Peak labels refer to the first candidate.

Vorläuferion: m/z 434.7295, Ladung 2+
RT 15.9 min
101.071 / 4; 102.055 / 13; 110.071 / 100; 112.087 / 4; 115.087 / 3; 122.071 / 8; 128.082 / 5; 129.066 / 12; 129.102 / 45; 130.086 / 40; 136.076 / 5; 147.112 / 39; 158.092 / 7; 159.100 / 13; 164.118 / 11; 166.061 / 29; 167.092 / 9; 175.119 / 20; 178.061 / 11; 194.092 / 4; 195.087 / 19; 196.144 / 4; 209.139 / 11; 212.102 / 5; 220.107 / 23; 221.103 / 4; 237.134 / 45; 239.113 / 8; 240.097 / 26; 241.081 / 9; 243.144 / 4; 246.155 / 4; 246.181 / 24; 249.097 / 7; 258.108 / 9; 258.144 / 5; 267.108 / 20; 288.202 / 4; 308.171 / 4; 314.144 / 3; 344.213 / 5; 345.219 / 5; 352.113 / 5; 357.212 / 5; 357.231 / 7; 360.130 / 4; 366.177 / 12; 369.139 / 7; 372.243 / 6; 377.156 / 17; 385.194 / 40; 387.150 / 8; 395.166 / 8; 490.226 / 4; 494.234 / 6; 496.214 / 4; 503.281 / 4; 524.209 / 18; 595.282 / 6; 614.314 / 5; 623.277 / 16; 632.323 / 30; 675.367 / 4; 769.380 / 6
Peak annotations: y1 +K at 147.112; y2 +V at 246.181; y4 +QE at 503.281; y5 +E at 632.323; y6 +H at 769.380; y6 2+ at 385.194; b2 +VH at 237.134; b3 +E at 366.177; b4 +Q at 494.234; b5 +E at 623.277; y1-H2O at 129.102; y1-NH3 at 130.086; y3-H2O at 357.212; y5-H2O at 614.314; a2 at 209.139; a5 at 595.282; internal HE-CO at 239.113; internal EQ-H2O at 240.097; internal HE-H2O at 249.097; internal EQ at 258.108; internal HE at 267.108; internal EQE-H2O at 369.139; internal HEQ-H2O at 377.156; internal EQE at 387.150; internal HEQ at 395.166; internal HEQE at 524.209; imm(Q) at 101.071; imm(E) at 102.055; imm(H) at 110.071
Top candidate: VHEQEVK, very high
PTMs: none; Chemical formula: C37H61N11O13; Monoisotopic mass: 867.4450 Da; Backbone bonds with an ion: 6 of 6; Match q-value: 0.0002; Organism: Brugia malayi; Order not shown by the fragments: none

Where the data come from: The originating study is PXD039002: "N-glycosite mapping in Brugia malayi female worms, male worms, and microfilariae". Taxonomy: Brugia malayi. Conditions of this sample: material: microfilariae; time: microfilariae; treatment: PNGase F deglycosylation in 18O water; extract: total tryptic peptides (no enrichment). The peptides result from digestion with trypsin. Acquired on Q Exactive with HCD.